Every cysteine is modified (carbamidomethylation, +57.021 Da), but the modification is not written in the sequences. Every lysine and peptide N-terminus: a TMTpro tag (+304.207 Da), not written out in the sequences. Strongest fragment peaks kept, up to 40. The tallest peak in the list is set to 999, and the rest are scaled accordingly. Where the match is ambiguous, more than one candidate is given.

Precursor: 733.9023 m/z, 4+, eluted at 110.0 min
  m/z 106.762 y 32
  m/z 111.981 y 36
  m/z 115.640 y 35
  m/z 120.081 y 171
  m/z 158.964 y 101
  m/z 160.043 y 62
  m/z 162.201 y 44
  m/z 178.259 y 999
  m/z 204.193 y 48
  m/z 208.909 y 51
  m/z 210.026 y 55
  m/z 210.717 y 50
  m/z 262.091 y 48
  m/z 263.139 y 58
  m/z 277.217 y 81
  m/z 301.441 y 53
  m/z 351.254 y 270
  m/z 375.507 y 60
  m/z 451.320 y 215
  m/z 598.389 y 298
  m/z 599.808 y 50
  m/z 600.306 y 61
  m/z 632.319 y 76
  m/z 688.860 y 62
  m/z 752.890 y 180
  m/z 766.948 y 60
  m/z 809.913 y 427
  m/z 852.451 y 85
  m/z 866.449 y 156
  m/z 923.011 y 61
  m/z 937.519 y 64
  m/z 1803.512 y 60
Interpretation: DAFERNPELQNLLLDDFFK [fairly confident, 90%]
Modifications: only the fixed ones
Theoretical neutral mass: 2931.5628 Da
Backbone bonds with an ion: 7 of 18
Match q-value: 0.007
Taxon: Mus musculus
Measured neutral mass: 2931.580 Da
Peak identities: b11(2+) 809.91 | y2 598.39 | y1 451.32 | b10(2+) 752.89 | imm(F) 120.08 | b12(2+) 866.45 | b8(2+) 632.32 | b9(2+) 688.86

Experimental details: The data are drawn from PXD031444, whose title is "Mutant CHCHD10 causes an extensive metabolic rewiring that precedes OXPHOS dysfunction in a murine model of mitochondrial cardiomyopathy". Sample origin: Mus musculus. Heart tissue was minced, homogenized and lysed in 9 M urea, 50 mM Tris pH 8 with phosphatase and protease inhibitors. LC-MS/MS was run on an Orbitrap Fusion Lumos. Experimental condition: material: heart. Proteins were subjected to digestion with trypsin. The instrument in this experiment was Orbitrap Fusion Lumos; ions were fragmented by HCD.